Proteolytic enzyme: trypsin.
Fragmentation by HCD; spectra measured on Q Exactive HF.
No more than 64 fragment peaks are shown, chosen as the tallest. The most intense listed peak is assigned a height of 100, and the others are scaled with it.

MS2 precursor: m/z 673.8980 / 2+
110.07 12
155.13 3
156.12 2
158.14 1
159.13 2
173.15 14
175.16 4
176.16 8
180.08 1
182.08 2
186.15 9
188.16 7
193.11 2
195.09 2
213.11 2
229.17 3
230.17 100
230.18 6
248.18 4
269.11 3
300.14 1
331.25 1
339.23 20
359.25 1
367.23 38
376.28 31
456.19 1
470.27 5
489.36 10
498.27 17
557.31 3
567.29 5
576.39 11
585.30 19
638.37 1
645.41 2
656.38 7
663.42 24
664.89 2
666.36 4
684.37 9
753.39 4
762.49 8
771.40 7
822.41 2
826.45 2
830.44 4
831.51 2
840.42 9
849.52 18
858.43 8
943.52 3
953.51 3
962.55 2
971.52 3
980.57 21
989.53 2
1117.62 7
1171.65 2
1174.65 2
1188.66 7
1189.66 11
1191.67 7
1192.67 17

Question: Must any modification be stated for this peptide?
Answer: Yes, list a TMT 6/10/11-plex tag on the N-terminus and a TMT 6/10/11-plex tag on K8.

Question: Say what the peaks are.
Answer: 376.28 y1 +K[TMT6plex] | 489.36 y2 +I | 576.39 y3 +S | 663.42 y4 +S | 762.49 y5 +V | 849.52 y6 +S | 980.57 y7 +M | 367.23 b1 +[TMT6plex]-H | 498.27 b2 +M | 585.30 b3 +S | 684.37 b4 +V | 771.40 b5 +S | 858.43 b6 +S | 971.52 b7 +I | 359.25 y1-NH3 | 645.41 y4-H2O | 831.51 y6-H2O | 962.55 y7-H2O | 567.29 b3-H2O | 666.36 b4-H2O | 753.39 b5-H2O | 840.42 b6-H2O | 953.51 b7-H2O | 339.23 a1 | 470.27 a2 | 557.31 a3 | 656.38 a4 | 830.44 a6 | 943.52 a7 | 664.89 precursor-H2O++ | 110.07 Imm-H | 230.17 whole tag

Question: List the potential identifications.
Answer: [TMT6plex]-HMSVSSIK[TMT6plex]
Est. probability: 99%

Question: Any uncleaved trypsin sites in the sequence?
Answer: Zero.

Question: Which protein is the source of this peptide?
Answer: Replication protein A 32 kDa subunit (RPA2, P15927), residues 236 to 243.

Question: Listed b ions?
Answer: b1, b2, b3, b4, b5, b6 and b7.

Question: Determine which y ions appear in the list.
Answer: y1, y2, y3, y4, y5, y6 and y7.